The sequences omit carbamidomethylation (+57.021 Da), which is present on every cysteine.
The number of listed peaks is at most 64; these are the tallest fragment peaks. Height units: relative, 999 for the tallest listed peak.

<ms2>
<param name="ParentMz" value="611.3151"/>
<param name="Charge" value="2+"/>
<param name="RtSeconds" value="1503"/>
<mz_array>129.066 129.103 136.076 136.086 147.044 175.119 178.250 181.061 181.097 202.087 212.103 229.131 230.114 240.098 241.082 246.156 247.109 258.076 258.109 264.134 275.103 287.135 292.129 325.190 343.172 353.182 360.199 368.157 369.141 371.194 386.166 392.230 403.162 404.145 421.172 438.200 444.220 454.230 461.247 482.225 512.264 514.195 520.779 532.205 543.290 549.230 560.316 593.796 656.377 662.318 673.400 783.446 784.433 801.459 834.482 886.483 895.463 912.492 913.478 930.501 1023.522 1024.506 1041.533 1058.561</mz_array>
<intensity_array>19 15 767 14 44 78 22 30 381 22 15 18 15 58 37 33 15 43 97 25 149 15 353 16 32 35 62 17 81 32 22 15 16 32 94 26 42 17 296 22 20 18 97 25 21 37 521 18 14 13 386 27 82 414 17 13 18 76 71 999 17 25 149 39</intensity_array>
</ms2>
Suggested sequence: YQEQIVTNAR, 99%
Modifications: none | Precursor error: +0.6 ppm | Matched intensity: 85% | Cleavages seen: 9 of 9 | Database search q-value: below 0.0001 | Residues the ladder does not order: none
Fragment annotation: y8 (930.50); imm Y (136.08); y5 (560.32); y7 (801.46); y6 (673.40); b2 (292.13); y4 (461.25); y9-NH3 (1041.53); b2-NH3 (275.10); QE internal (258.11); y9-H2O²⁺ (520.78); b3 (421.17); y7-NH3 (784.43); y1 (175.12); y8-H2O (912.49); y8-NH3 (913.48); y3 (360.20); QE-H2O internal (240.10); y4-NH3 (444.22); y9 (1058.56); b4 (549.23); EQI-H2O internal (353.18); y2 (246.16); b3-NH3 (404.15); EQI internal (371.19); y3-NH3 (343.17); y7-H2O (783.45); b4-NH3 (532.21); a2 (264.13); QEQ internal (386.17); y5-NH3 (543.29); y2-NH3 (229.13); QEQ-H2O internal (368.16); b3-H2O (403.16); y7-H2O²⁺ (392.23); QE-CO internal (230.11); TNA internal (287.14); y6-NH3 (656.38); b5 (662.32)

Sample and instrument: The specimen is from Moorella thermoacetica ATCC 39073. Experimental condition: strain: ATCC 39073. The digestion used trypsin. Fragmentation was carried out by HCD, with Orbitrap Fusion Lumos as the instrument.